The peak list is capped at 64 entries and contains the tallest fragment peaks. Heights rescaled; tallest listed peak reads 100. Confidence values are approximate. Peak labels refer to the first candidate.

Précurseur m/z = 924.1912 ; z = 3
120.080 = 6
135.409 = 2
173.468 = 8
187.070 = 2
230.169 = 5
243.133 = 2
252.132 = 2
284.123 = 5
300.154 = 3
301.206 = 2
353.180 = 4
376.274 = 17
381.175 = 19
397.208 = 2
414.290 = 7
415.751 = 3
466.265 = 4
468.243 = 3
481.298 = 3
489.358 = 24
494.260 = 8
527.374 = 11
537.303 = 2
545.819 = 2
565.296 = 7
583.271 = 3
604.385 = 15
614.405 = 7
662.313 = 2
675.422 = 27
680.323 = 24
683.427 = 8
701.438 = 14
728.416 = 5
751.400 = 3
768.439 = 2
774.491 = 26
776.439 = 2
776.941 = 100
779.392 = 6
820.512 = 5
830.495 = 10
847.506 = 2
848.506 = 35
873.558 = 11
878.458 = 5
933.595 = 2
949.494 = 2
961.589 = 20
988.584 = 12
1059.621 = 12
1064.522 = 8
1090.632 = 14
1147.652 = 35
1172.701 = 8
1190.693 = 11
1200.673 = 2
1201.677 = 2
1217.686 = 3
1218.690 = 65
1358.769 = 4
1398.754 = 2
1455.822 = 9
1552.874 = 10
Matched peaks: {"y13^2": 776.941, "b10": 1218.690, "b9": 1147.652, "b6": 848.506, "y4": 675.422, "y5": 774.491, "y2": 489.358, "b7": 961.589, "int(PPGE)": 381.175, "y1": 376.274, "y3": 604.385, "b5": 701.438, "b8": 1090.632, "y7": 988.584, "y8": 1059.621, "a10": 1190.693, "b3": 527.374, "y6": 873.558, "y13": 1552.874, "b6-H2O": 830.495, "y12": 1455.822, "b5-H2O": 683.427, "int(PPGEL)": 494.260, "y9": 1172.701, "b2": 414.290, "int(PPGELA)": 565.296, "b4": 614.405, "imm. F": 120.080, "int(PGE)": 284.123, "a6": 820.512, "tag ion": 230.169, "y12^2": 728.416, "y11": 1358.769, "int(IEG)": 300.154, "int(PGELAD)": 583.271, "int(PGELA)": 468.243, "int(PPG)": 252.132, "b1": 301.206, "int(IE)": 243.133, "b10-H2O 13C": 1201.677, "int(PGEL)": 397.208, "a7": 933.595, "int(EG)": 187.070, "b10-H2O": 1200.673}
Ranked matches:
* (+229.16)-AILSSFIEGAPPGELADVVADIK(+229.16) 0.99
Modifications: a TMT 6/10/11-plex tag on the N-terminus and a TMT 6/10/11-plex tag on K23; Chemical formula: C121[13C]8H210N26[15N]2O38; Calculated mass: 2769.5570 Da; Cleavages seen: 21 of 22; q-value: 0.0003; Organism: Chaetomium thermophilum; Order taken from the database: G13-E14

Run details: Sample: Thermochaetoides thermophila. Conditions of this sample: strain: CGMCC 3.17990; material: mycelium; medium: CCM medium; time: 3 days growth; temperature: 30, 50 and 55 °C mixed in one TMT set; fraction: 7. Digestion: trypsin. Instrument used: Q Exactive Plus. Fragmentation used: HCD.